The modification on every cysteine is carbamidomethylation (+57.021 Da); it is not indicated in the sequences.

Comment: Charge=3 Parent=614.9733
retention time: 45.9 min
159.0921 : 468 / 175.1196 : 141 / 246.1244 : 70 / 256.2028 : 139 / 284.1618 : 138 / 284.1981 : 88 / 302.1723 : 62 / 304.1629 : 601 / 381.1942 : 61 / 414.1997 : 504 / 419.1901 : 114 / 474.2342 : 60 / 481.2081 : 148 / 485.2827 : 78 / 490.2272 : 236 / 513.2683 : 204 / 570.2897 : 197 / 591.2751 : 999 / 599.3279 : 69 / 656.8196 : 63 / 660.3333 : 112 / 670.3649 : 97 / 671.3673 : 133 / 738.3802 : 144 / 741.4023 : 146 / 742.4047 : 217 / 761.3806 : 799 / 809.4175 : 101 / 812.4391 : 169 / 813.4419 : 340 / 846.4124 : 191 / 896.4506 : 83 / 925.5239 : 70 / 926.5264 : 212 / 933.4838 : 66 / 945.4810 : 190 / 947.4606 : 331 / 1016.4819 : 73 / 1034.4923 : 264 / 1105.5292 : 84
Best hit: NEK[+42.0106]VGPAASWK[+42.0106]TADER, likely; or [+42.0106]-NEKVGPAASWK[+42.0106]TADER, unlikely
These differ only in where the modification sits.
Fragment matches (best match):
* 175.1196 = y1+
* 304.1629 = y2+
* 419.1901 = y3+
* 490.2272 = y4+
* 591.2751 = y5+
* 761.3806 = y6+
* 381.1942 = y6++
* 947.4606 = y7+
* 474.2342 = y7++
* 1034.4923 = y8+
* 1105.5292 = y9+
* 414.1997 = b3+
* 513.2683 = b4+
* 570.2897 = b5+
* 738.3802 = b7+
* 809.4175 = b8+
* 896.4506 = b9+
* 1016.4819 = y8-H2O+
* 656.8196 = y12-H2O++
* 159.0921 = imm. W

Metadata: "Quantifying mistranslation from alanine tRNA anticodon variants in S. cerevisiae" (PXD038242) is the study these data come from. Material from Saccharomyces cerevisiae was analysed. Sample details: material: cells; medium: medium lacking leucine and uracil. Cleaved with trypsin. These are HCD spectra acquired on Orbitrap Eclipse.